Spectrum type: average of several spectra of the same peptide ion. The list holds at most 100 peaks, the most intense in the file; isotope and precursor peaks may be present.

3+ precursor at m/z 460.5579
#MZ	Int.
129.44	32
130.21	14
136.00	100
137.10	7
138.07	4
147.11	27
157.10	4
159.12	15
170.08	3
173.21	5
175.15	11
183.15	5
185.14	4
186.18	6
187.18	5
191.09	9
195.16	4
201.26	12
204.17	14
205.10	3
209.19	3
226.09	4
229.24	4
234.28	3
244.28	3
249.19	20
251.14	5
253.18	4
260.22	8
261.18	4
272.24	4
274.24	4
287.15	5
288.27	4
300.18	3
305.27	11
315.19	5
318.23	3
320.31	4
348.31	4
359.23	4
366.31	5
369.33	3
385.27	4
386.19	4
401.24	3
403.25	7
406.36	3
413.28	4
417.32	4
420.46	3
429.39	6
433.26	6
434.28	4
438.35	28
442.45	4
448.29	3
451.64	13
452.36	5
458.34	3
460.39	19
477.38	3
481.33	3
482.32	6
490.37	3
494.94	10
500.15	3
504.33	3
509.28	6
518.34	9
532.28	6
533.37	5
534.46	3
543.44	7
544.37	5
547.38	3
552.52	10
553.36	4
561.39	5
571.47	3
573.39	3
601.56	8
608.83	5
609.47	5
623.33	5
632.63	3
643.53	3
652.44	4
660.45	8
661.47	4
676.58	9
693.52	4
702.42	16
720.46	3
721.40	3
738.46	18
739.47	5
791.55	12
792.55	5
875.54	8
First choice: YLDLHDNGFTGK 99%
Modified residues: none; Chemical formula: C62H90N16O20; Calculated mass: 1378.6517 Da; Cleavages seen: 10 of 11
Peaks accounted for: 136.00: immonium Y, 147.11: y1, 204.17: y2, 249.19: a2, 260.22: b2-NH3, 305.27: y3, 438.35: y8²⁺, 452.36: y4, 494.94: y9²⁺, 509.28: y5, 552.52: y10²⁺, 623.33: y6, 738.46: y7, 739.47: y7 M+1, 875.54: y8

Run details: Derived from Zea mays. Fragmentation was done with HCD. The fragment scans are low resolution (about ±0.5 m/z).